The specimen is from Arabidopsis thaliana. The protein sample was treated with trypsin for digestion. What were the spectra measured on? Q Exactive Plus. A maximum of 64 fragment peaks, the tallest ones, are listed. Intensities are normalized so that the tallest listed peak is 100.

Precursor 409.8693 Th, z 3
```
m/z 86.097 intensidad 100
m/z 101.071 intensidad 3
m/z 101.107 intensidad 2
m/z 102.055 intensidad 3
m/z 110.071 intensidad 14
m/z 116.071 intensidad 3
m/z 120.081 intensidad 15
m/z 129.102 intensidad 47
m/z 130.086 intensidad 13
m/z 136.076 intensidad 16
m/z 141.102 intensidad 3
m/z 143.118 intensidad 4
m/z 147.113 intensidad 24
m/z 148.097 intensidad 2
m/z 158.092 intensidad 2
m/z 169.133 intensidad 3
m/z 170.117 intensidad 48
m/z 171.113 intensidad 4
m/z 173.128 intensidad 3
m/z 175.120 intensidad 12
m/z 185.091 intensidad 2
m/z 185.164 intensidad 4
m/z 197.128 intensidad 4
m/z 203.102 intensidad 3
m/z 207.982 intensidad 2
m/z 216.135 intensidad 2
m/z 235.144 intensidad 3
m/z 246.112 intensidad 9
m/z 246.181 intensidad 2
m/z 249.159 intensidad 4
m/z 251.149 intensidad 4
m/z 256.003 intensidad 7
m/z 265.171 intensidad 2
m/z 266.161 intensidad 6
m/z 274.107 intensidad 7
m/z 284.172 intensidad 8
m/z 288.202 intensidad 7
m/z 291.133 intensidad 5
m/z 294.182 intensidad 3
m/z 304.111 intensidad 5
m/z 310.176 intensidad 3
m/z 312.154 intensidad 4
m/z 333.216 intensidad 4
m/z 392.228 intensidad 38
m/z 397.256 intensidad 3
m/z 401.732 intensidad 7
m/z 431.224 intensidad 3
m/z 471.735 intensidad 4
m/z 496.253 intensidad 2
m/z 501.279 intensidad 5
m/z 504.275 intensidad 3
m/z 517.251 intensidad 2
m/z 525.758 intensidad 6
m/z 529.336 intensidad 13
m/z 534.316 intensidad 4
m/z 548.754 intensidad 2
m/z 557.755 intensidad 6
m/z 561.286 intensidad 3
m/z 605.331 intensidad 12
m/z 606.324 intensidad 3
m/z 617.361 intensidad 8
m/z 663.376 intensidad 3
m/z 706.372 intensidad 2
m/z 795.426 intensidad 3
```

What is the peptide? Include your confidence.
IGDM[Oxidation]NFHLHK (confidence 0.99)

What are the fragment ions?
86.10 (L/I immonium), 129.10 (y1-H2O), 147.11 (y1), 120.08 (F immonium), 110.07 (H immonium), 130.09 (y1-NH3), 284.17 (y2), 557.76 (y9^2), 266.16 (y2-H2O), 525.76 (y9-CH4SO^2), 471.74 (y7^2), 534.32 (y4), 143.12 (a2), 171.11 (b2), 397.26 (y3), 795.43 (y6), 548.75 (y9-H2O^2), 101.11 (K immonium)